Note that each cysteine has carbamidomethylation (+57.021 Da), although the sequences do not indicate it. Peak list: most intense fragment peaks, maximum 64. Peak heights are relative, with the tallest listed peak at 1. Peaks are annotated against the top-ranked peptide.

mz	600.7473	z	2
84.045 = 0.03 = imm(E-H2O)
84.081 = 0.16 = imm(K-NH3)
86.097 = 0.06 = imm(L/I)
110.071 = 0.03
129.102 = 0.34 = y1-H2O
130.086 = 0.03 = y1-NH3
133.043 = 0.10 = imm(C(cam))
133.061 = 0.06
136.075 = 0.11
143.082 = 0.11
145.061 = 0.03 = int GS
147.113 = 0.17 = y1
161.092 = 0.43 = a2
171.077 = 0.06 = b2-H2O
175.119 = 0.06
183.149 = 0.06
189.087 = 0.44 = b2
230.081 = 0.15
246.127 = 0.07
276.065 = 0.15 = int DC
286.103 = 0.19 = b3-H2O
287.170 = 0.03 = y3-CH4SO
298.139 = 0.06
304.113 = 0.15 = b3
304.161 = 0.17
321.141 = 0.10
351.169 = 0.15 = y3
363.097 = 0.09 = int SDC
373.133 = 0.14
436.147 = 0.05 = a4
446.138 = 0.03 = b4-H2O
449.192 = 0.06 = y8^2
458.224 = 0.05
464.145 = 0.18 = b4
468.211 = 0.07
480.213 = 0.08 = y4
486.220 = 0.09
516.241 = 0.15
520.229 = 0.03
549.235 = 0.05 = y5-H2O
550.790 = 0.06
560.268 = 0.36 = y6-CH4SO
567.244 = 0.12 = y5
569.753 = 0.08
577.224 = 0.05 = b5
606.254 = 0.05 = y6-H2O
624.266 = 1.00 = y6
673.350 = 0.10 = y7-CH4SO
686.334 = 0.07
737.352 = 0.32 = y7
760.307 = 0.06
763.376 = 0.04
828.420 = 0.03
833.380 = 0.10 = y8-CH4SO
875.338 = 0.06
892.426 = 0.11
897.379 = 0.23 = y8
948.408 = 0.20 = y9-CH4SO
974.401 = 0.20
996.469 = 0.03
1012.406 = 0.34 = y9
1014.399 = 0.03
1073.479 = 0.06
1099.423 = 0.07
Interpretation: TSDCIGSEGM(ox)K
Est. probability: 99%
Lower-ranked matches: none in contention
Mods: oxidation on M10; Chemical formula: C45H77N13O21S2; Calculated monoisotopic mass: 1199.4798 Da; Backbone bonds with an ion: 8 of 10; Protein match: AT-rich interactive domain-containing protein 4A (ARID4A, P29374); Taxon: Homo sapiens; Precursor neutral mass: 1199.480 Da; Order not shown by the fragments: T1-S2, G9-M10

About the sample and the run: The biological material was derived from Homo sapiens. The sample: strain: U2OS; treatment: hydroxyurea; time: 24 h; extract: His10-SUMO-2 conjugate purification (denaturing). The digestion used trypsin. The technique used to fragment the peptides was HCD.